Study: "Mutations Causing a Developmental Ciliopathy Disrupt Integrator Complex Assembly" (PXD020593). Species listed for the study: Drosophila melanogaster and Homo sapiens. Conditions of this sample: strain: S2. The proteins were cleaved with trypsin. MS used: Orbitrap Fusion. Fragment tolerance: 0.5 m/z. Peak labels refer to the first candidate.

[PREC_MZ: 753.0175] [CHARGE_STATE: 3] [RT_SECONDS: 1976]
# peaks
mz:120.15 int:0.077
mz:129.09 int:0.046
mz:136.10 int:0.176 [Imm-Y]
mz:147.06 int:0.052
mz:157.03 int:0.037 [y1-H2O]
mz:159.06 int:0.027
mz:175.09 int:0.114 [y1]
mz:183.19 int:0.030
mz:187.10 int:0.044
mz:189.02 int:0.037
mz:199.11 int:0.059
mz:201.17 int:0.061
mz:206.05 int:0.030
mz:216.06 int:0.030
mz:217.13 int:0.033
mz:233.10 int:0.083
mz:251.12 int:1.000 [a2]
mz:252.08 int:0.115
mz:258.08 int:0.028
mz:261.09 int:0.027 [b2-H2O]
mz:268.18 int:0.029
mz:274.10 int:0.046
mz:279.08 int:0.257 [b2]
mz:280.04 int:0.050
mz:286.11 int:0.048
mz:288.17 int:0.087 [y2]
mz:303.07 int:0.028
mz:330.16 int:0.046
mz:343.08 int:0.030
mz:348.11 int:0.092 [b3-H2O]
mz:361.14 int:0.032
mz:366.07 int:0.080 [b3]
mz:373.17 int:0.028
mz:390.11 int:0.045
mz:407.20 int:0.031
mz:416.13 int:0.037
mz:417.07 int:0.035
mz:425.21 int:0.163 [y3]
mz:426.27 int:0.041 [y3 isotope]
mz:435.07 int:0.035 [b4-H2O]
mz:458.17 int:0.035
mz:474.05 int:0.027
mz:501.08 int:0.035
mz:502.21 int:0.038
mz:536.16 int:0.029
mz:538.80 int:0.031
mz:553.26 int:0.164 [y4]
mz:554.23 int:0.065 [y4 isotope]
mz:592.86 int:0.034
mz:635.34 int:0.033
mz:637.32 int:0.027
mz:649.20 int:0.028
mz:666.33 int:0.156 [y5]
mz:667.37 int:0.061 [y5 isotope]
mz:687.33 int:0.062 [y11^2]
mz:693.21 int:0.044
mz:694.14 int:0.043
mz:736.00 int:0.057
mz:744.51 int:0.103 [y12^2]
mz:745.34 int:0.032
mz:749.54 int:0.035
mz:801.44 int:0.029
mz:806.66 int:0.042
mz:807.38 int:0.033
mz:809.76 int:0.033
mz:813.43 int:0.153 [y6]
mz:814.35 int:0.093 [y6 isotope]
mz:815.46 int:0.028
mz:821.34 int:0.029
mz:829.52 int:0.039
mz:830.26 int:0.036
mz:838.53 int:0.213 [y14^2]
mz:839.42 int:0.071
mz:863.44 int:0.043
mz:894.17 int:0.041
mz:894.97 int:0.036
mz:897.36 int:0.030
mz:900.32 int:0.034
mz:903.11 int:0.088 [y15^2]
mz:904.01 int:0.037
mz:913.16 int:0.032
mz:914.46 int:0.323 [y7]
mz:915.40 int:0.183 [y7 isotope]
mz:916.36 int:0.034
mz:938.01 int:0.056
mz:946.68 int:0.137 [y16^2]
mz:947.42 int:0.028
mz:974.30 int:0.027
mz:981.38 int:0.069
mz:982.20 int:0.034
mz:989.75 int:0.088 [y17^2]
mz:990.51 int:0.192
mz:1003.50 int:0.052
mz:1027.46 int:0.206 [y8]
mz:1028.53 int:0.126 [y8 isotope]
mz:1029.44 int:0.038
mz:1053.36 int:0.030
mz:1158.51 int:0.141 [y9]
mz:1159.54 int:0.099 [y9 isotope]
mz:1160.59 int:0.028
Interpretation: DYSSEGMNSQMLTFLQHLR, 0.99
Modified residues: none | Molecular formula: C96H149N27O32S2 | Theoretical neutral mass: 2256.0303 Da | Precursor error: +0.1 ppm | Explained intensity: 61% | Cleavages seen: 15 of 18 | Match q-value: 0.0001 | Protein: General transcription factor IIH subunit 4 (mrn, Q9VUR1) | Measured neutral mass: 2256.031 Da | Stretches of unproven order: D1-Y2, G6-M7, S9-Q10